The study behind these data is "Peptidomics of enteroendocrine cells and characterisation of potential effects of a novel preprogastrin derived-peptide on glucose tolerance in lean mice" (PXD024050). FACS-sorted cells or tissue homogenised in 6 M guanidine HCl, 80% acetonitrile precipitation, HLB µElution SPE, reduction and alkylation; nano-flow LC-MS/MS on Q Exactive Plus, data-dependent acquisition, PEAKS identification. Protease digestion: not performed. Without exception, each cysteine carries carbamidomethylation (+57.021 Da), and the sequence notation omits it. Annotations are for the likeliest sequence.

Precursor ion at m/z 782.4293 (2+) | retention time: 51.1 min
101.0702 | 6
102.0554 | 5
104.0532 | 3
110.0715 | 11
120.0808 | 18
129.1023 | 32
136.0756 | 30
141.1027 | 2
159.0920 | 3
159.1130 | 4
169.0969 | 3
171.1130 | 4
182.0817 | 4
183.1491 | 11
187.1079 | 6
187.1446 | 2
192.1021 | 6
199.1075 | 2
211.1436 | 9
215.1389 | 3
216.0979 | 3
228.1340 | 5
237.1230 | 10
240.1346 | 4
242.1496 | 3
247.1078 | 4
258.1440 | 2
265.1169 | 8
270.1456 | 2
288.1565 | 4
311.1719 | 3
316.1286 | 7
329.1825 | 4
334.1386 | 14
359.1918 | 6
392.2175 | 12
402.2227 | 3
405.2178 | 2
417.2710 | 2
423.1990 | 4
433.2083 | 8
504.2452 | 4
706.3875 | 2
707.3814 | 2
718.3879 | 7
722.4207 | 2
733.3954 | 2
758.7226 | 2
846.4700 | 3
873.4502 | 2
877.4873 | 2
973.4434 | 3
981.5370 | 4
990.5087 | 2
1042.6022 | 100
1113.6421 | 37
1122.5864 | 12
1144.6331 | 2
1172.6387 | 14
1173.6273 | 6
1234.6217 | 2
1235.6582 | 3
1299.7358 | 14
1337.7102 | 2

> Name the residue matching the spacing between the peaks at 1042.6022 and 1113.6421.
Gap of 71.0399 observed, consistent with residue mass 71.0371 for alanine (A).

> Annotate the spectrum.
ion	m/z
immonium Q	101.0702
immonium Y	136.0756
internal-AP-CO	141.1027
internal-SV-CO	159.1130
internal-AP	169.0969
internal-VA	171.1130
y1	182.0817
internal-PI-CO	183.1491
internal-SV	187.1079
internal-PI	211.1436
a2	237.1230
internal-SVA-H2O	240.1346
b2-H2O	247.1078
internal-SVA	258.1440
b2	265.1169
internal-TSV-H2O	270.1456
internal-TSV	288.1565
b3-H2O	334.1386
internal-TSVA	359.1918
y3	392.2175
b4-H2O	433.2083
b5-H2O	504.2452
y6	733.3954
y7	846.4700
y9	1042.6022
y10	1113.6421
b11	1172.6387
y12	1299.7358

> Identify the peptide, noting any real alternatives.
YTSVAPVLRGQPIY
ID confidence: 0.99
Alternatives: none found

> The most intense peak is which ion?
m/z 1042.6022, ion y9, the last 9 residues (PVLRGQPIY), charge 1+.

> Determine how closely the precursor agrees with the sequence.
Theoretical m/z 782.4301; mass error -1.0 ppm.

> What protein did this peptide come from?
Polypyrimidine tract-binding protein 1 (Ptbp1, P17225), residues 113 to 126.